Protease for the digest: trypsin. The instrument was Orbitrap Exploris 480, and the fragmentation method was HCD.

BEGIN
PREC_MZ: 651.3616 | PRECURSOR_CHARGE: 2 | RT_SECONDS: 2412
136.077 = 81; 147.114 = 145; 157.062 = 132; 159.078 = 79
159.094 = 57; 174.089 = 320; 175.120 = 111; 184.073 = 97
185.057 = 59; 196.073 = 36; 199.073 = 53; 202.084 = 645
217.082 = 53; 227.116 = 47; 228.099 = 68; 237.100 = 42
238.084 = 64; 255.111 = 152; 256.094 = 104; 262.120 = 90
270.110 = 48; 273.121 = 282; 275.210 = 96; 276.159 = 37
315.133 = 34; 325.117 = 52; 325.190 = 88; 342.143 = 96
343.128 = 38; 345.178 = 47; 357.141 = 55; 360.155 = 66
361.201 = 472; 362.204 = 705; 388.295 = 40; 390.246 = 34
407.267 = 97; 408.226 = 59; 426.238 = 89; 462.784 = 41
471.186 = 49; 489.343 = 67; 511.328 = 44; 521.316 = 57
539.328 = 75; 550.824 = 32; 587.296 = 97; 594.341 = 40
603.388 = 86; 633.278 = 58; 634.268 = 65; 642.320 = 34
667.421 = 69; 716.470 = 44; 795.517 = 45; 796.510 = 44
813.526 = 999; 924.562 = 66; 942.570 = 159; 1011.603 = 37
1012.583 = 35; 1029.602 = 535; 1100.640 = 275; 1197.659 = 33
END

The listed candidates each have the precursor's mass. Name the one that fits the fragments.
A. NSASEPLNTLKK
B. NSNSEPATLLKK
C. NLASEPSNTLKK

Answer: A, NSASEPLNTLKK.

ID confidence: secure
Peak labels: y7 (813.526), b2 (202.084), y9 (1029.602), a2 (174.089), b3 (273.121), y10 (1100.640), y8 (942.570), b3-H2O (255.111), y1 (147.114), b3-NH3 (256.094), b2-H2O (184.073), y7 2+ (407.267), b4-H2O (342.143), y2 (275.210), int. PLNT (426.238), int. PLN (325.190), y5 (603.388), int. SA (159.078), int. PLNTLK (667.421), y4 (489.343), b4 (360.155), y8-H2O (924.562), b2-NH3 (185.057), int. SE-H2O (199.073), int. SE (217.082), b5-H2O (471.186), y7-H2O (795.517), y6 (716.470), y8-H2O 2+ (462.784), y11 2+ (594.341), y3 (388.295), b4-NH3 (343.128), y9-NH3 (1012.583), y10 2+ (550.824)